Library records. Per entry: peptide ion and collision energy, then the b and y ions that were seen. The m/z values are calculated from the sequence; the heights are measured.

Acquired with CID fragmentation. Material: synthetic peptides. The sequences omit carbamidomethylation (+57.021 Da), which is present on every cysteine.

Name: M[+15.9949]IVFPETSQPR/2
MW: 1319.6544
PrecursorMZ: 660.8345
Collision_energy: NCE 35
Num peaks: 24
261.13 16 b2
272.17 5 y2
294.66 1 y5++
359.18 1 y6++
360.20 50 b3
400.23 3 y3
407.71 6 y7++
481.24 4 y8++
487.26 3 y4
507.26 32 b4
530.77 2 y9++
587.32 1 y10++
588.31 3 y5
604.32 2 b5
717.35 2 y6
733.36 2 b6
814.41 100 y7
834.41 2 b7
921.44 2 b8
961.47 88 y8
1049.50 9 b9
1060.54 40 y9
1146.55 1 b10
1173.63 1 y10

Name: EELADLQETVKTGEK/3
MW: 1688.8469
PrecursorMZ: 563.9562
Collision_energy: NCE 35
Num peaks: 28
167.09 1 y3++
259.09 2 b2
276.16 1 y2
281.66 1 y5++
331.20 2 y6++
333.18 1 y3
372.18 1 b3
381.72 3 y7++
434.22 4 y4
443.21 2 b4
558.24 1 b5
566.81 4 y10++
624.33 93 y11++
659.85 100 y12++
671.32 1 b6
679.35 1 b12++
707.86 3 b13++
716.39 30 y13++
762.44 3 y7
772.38 2 b14++
780.91 2 y14++
799.38 1 b7
891.48 4 y8
928.43 1 b8
1019.54 1 y9
1029.47 1 b9
1128.54 1 b10
1132.62 1 y10

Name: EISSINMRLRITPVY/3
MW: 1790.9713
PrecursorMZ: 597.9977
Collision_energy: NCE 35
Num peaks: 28
182.08 21 y1
243.13 2 b2
281.15 1 y2
330.17 1 b3
374.72 1 y6++
378.20 8 y3
417.20 1 b4
431.26 1 y7++
466.24 7 b8++
479.25 2 y4
509.31 1 y8++
522.78 6 b9++
530.28 1 b5
574.83 1 y9++
600.83 1 b10++
631.86 5 y10++
644.33 1 b6
657.37 1 b11++
707.90 7 b12++
731.91 5 y12++
748.44 1 y6
775.43 52 y13++
805.96 100 b14++
861.52 1 y7
931.47 1 b8
1017.62 1 y8
1044.55 1 b9
1462.82 1 y12

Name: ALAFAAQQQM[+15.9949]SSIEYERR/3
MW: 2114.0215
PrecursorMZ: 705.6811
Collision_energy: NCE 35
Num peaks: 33
230.63 1 y3++
256.17 12 b3
312.17 1 y4++
331.22 1 y2
376.69 3 y5++
403.23 6 b4
460.26 1 y3
474.27 14 b5
520.26 6 y8++
545.31 11 b6
593.78 6 y9++
623.33 2 y4
657.81 17 y10++
673.37 11 b7
721.84 20 y11++
752.37 1 y5
785.87 51 y12++
801.43 10 b8
821.39 86 y13++
856.90 100 y14++
865.45 1 y6
929.48 3 b9
930.44 65 y15++
965.96 90 y16++
970.96 1 b17++
1039.52 1 y8
1076.52 1 b10
1163.55 1 b11
1186.55 1 y9
1250.58 1 b12
1492.71 1 b14
1655.77 1 b15
1784.82 1 b16

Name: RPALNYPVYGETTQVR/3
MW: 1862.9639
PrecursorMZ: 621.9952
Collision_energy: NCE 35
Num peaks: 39
175.12 1 y1
254.16 4 b2
274.19 30 y2
302.67 4 y5++
325.20 1 b3
358.20 22 b6++
367.20 7 y6++
395.71 3 y7++
402.25 18 y3
406.72 58 b7++
438.28 4 b4
456.26 43 b8++
477.24 43 y8++
503.29 32 y4
537.79 68 b9++
552.33 16 b5
566.30 60 b10++
575.30 25 y10++
604.34 100 y5
630.82 9 b11++
656.83 5 y11++
681.35 42 b12++
715.39 38 b6
731.87 24 b13++
733.38 22 y6
770.39 1 y13++
790.41 72 y7
795.90 88 b14++
805.91 2 y14++
812.44 2 b7
845.43 46 b15++
854.44 1 y15++
911.51 75 b8
953.47 56 y8
1052.54 4 y9
1074.57 8 b9
1131.59 5 b10
1149.59 2 y10
1260.64 2 b11

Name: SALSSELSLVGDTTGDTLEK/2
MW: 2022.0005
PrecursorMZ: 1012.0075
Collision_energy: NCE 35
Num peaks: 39
359.19 1 b4
389.24 1 y3
446.22 1 b5
490.29 5 y4
518.74 1 y10++
568.28 1 y11++
575.27 2 b6
605.31 3 y5
662.34 9 y6
668.34 1 y13++
688.35 4 b7
763.38 9 y7
775.38 4 b8
789.40 1 y15++
832.91 1 y16++
864.43 11 y8
876.43 3 y17++
888.47 8 b9
932.97 3 y18++
968.49 2 y19++
979.46 22 y9
987.54 27 b10
1036.48 100 y10
1044.56 3 b11
1135.55 44 y11
1159.58 4 b12
1248.63 12 y12
1260.63 4 b13
1335.66 17 y13
1361.68 2 b14
1418.70 1 b15
1448.75 6 y14
1533.73 2 b16
1577.79 1 y15
1634.78 2 b17
1664.82 1 y16
1747.86 2 b18
1751.85 1 y17
1876.90 2 b19

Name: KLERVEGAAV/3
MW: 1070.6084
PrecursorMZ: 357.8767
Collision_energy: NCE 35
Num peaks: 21
118.09 3 y1
186.12 1 b3++
189.12 1 y2
242.19 1 b2
260.16 1 y3
317.18 1 y4
351.20 2 y7++
371.23 1 b3
378.22 1 b6++
406.73 1 b7++
415.72 1 y8++
442.25 4 b8++
446.22 1 y5
472.26 1 y9++
477.77 100 b9++
527.33 1 b4
545.29 4 y6
626.40 1 b5
701.39 1 y7
812.46 1 b7
883.50 1 b8

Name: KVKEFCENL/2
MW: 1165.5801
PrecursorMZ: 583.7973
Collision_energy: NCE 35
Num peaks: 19
228.17 10 b2
243.16 1 b4++
246.14 9 y2
356.27 10 b3
375.19 5 y3
396.71 2 b6++
461.23 8 b7++
470.22 6 y7++
485.31 11 b4
518.25 100 b8++
535.22 14 y4
632.38 17 b5
682.29 9 y5
792.41 13 b6
811.33 4 y6
921.45 27 b7
939.42 21 y7
1035.49 1 b8
1038.49 18 y8

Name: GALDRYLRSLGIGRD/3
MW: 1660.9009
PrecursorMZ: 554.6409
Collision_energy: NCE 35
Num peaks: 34
174.09 1 y3++
242.15 1 b3
257.14 1 b5++
259.14 1 y5++
290.15 1 y2
338.67 1 b6++
347.17 2 y3
357.18 1 b4
359.20 1 y7++
395.22 1 b7++
437.25 3 y8++
460.25 4 y4
473.27 13 b8++
493.79 5 y9++
513.28 3 b5
516.78 100 b9++
517.27 25 y5
573.32 1 b10++
575.32 8 y10++
601.84 4 b11++
630.36 5 y6
653.37 1 y11++
658.38 10 b12++
676.34 2 b6
686.89 14 b13++
717.39 11 y7
767.43 1 y13++
789.43 3 b7
873.49 1 y8
945.53 1 b8
986.57 1 y9
1149.64 1 y10
1202.66 1 b11
1372.77 1 b13

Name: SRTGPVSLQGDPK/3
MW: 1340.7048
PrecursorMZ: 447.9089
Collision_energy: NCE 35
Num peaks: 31
147.11 1 y1
173.10 1 b3++
180.10 1 y3++
244.14 56 b2
244.17 56 y2
250.13 2 b5++
272.64 10 y5++
299.67 19 b6++
329.18 23 y6++
343.19 13 b7++
345.19 1 b3
359.19 7 y3
372.70 24 y7++
399.73 77 b8++
402.21 3 b4
416.21 58 y4
422.23 3 y8++
463.76 57 b9++
470.76 1 y9++
492.27 7 b10++
544.27 70 y5
549.78 100 b11++
549.79 100 y11++
598.31 26 b12++
598.33 26 b6
627.84 1 y12++
657.36 9 y6
685.36 19 b7
744.39 11 y7
798.45 4 b8
843.46 1 y8

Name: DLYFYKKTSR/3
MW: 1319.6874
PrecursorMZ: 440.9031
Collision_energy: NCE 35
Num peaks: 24
175.12 1 y1
182.10 1 y3++
229.12 7 b2
246.15 1 y4++
262.15 1 y2
310.20 1 y5++
363.20 3 y3
391.73 7 y6++
392.18 7 b3
415.71 1 b6++
465.26 17 y7++
479.76 1 b7++
491.29 2 y4
530.28 1 b8++
539.25 1 b4
546.80 100 y8++
573.80 1 b9++
603.34 1 y9++
619.39 1 y5
702.31 1 b5
782.45 1 y6
830.41 1 b6
929.52 1 y7
958.50 1 b7